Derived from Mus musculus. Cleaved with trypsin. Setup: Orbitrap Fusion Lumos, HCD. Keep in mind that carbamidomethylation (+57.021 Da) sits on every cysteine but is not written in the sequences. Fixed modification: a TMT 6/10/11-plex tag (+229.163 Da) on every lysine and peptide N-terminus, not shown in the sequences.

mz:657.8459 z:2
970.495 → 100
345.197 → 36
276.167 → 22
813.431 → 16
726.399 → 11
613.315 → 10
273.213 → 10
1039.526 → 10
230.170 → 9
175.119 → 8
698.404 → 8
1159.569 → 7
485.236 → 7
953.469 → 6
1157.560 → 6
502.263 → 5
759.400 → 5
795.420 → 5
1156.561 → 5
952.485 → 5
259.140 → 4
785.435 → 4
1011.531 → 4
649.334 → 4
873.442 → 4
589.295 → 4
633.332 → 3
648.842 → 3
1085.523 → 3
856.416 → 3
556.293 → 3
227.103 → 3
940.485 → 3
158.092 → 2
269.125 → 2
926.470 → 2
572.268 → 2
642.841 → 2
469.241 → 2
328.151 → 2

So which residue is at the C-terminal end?
R = arginine.

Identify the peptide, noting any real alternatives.
DPNGLSPETR, probability 99%

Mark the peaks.
y1-NH3 (158.092); y1 (175.119); internal PE (227.103); intact tag (230.170); y2-NH3 (259.140); internal PNG (269.125); y2 (276.167); internal PET (328.151); b1 (345.197); internal PNGLS (469.241); y4-NH3 (485.236); y4 (502.263); b3 (556.293); y5-NH3 (572.268); y5 (589.295); b4 (613.315); parent-H2O++ (648.842); parent-NH3++ (649.334); a5 (698.404); b5 (726.399); y7 (759.400); a6 (785.435); b6-H2O (795.420); b6 (813.431); y8-NH3 (856.416); y8 (873.442); y9-H2O (952.485); y9-NH3 (953.469); y9 (970.495); a8 (1011.531); b8 (1039.526)

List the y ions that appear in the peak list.
y1, y2, y4, y5, y7, y8 and y9.

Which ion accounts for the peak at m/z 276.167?
You are looking at y2 at m/z 276.167, which corresponds to the last 2 residues (TR), charge 1+.

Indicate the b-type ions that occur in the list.
b1, b3, b4, b5, b6 and b8.